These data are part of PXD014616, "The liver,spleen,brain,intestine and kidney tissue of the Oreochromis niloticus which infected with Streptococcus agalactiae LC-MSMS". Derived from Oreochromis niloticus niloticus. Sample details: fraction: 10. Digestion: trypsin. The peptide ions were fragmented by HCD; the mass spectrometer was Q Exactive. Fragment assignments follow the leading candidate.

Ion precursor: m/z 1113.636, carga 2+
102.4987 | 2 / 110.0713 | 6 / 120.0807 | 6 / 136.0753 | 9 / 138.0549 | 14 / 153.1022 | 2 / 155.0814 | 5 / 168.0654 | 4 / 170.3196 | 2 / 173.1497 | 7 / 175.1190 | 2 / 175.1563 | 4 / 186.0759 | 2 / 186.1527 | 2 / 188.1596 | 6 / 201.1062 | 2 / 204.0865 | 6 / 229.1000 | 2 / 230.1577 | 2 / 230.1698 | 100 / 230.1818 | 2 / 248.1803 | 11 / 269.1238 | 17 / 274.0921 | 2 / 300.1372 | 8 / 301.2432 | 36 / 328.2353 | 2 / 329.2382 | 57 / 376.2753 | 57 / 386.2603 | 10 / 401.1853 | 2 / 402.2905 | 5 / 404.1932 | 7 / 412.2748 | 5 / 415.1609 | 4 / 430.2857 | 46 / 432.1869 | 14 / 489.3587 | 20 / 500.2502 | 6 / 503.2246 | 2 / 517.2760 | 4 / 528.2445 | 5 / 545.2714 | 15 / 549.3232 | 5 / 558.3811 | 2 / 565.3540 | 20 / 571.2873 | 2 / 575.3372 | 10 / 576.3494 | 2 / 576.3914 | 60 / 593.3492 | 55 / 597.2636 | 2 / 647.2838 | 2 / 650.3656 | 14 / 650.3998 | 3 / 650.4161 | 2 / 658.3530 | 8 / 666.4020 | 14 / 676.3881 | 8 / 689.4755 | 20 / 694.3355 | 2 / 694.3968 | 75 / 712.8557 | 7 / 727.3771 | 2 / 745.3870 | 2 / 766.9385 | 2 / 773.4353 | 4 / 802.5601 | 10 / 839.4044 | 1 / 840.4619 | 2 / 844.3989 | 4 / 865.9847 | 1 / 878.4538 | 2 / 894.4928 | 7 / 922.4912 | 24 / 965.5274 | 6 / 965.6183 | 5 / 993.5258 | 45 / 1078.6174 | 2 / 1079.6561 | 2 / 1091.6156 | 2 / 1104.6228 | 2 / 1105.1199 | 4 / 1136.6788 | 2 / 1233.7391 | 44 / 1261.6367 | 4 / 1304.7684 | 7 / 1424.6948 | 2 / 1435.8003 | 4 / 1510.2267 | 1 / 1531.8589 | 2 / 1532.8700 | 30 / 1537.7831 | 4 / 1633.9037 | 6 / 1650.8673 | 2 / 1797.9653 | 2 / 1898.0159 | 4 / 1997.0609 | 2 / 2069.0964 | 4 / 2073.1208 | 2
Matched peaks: intact tag at 230.17; b4 at 694.40; y3 at 576.39; b1 at 329.24; y1 at 376.28; b3 at 593.35; b2 at 430.29; b7 at 993.53; y9 at 1233.74; a1 at 301.24; y12 at 1532.87; b6 at 922.49; a3 at 565.35; y4 at 689.48; y2 at 489.36; int PGN at 269.12; int PGNYL at 545.27; a4 at 666.40; int PGNY at 432.19; y5 at 802.56; b3-H2O at 575.34; imm. Y at 136.08; b4-H2O at 676.39; int PGNYLI at 658.35; int PMA at 300.14; y10 at 1304.77; a6 at 894.49; y13 at 1633.90; a7 at 965.53; b2-H2O at 412.27; a2 at 402.29; int PG at 155.08; y6 at 965.62; y15 at 1898.02; b10 at 1261.64; y11 at 1435.80; b5-H2O at 773.44; parent-NH3²⁺ at 1105.12; b12 at 1537.78; int PM-CO at 201.11; int TPMA at 401.19; int PM at 229.10; y8 at 1136.68; b11 at 1424.69; parent-H2O²⁺ at 1104.62; y3-H2O at 558.38; b13 at 1650.87; y12²⁺ at 766.94; y7 at 1079.66
Hits: {"[+229.1629]-VTYTPMAPGNYLISIK[+229.1629]": 0.99}
Explained intensity: 82%; Bond coverage: 15 of 15; Protein: Filamin A (flna, I3KN85); Location: 2385-2400; Organism: Oreochromis niloticus